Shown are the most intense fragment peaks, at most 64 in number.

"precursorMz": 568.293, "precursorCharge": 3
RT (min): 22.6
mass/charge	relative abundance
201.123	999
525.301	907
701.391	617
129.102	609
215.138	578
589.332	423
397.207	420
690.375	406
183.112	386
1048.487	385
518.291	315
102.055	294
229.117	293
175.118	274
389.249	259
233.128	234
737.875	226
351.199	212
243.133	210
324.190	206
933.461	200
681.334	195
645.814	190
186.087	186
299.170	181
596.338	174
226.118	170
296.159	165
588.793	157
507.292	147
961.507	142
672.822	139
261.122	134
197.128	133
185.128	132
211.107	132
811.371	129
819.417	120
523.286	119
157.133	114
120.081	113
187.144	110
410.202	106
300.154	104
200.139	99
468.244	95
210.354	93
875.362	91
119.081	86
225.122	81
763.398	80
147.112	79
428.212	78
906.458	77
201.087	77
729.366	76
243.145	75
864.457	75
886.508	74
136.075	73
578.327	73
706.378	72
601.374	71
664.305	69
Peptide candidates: {"EVLANKDNETAETIR": "99%"}
Mods: none | Explained intensity: 41% | Bond coverage: 12 of 14 | From protein: Stress-70 protein, mitochondrial-like (LOC116296580, A0A6P8HYV7) | Location: 560-574 | Neutral mass: 1701.857 Da | Residues whose order the peaks leave open: E1-V2, T13-I14
Matched peaks: [(201.12, "a2"), (589.33, "y5"), (690.38, "y6"), (1048.49, "y9"), (518.29, "y4"), (102.06, "a1"), (229.12, "b2"), (175.12, "y1"), (389.25, "y3"), (737.88, "y13(2+)"), (324.19, "b3-H2O"), (933.46, "y8"), (681.33, "y12(2+)"), (645.81, "y11(2+)"), (299.17, "internal LAN"), (588.79, "y10(2+)"), (672.82, "y12-NH3(2+)"), (211.11, "b2-H2O"), (819.42, "y7"), (729.37, "y13-NH3(2+)")]

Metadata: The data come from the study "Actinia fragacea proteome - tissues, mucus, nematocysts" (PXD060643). The material is from Actinia fragacea. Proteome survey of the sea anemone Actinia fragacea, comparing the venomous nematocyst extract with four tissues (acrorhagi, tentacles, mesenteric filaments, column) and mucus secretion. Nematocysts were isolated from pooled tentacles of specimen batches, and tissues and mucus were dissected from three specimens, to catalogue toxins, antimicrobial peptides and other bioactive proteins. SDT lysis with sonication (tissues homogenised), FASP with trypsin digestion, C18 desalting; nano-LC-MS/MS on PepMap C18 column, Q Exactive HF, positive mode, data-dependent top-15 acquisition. Experimental condition: material: nematocysts; extract: SDT buffer protein extract, trypsin digest. Protease used: trypsin. The instrument was Q Exactive HF.